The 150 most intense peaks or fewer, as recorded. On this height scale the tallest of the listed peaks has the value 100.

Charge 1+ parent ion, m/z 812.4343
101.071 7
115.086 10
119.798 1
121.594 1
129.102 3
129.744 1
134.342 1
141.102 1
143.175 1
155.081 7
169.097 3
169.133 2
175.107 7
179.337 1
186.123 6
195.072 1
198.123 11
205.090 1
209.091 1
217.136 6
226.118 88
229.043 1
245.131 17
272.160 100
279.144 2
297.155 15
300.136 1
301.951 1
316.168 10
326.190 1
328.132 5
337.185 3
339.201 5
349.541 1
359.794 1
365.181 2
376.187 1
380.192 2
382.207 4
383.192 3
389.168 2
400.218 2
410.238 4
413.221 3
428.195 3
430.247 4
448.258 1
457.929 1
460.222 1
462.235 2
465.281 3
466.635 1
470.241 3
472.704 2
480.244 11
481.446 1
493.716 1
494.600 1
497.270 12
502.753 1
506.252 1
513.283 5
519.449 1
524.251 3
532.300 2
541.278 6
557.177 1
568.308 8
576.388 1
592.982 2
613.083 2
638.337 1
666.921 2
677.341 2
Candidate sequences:
* LMAPQPGV (prob. 99%)
Elemental formula: C36H61N9O10S | Mass error: +1.0 ppm | Matched intensity: 79% | Cleavages seen: 5 of 7 | Protein's organism: Homo sapiens
Peak annotations: 175.11 (y2) | 272.16 (y3) | 400.22 (y4) | 497.27 (y5) | 568.31 (y6) | 245.13 (b2) | 316.17 (b3) | 413.22 (b4) | 541.28 (b5) | 638.34 (b6) | 382.21 (y4-H2O) | 383.19 (y4-NH3) | 480.24 (y5-NH3) | 524.25 (b5-NH3) | 677.34 (b7-H2O) | 217.14 (a2) | 513.28 (a5) | 141.10 (int. AP-CO) | 155.08 (int. PG) | 169.10 (int. AP) | 198.12 (int. PQ-CO) | 226.12 (int. PQ) | 297.16 (int. APQ) | 300.14 (int. MAP) | 380.19 (int. PQPG) | 428.20 (int. MAPQ) | 101.07 (Imm-Q)

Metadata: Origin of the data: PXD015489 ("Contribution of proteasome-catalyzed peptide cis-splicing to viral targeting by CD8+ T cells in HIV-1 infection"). The analysed material came from Homo sapiens. Sample details: strain: C8166; material: T cell line cells; treatment: HIV-1 IIIB infection; extract: HLA class I-bound peptides (W6/32 immunoprecipitation). Measurement was carried out with no protease digestion. Measurements were performed with Orbitrap Fusion Lumos as the instrument.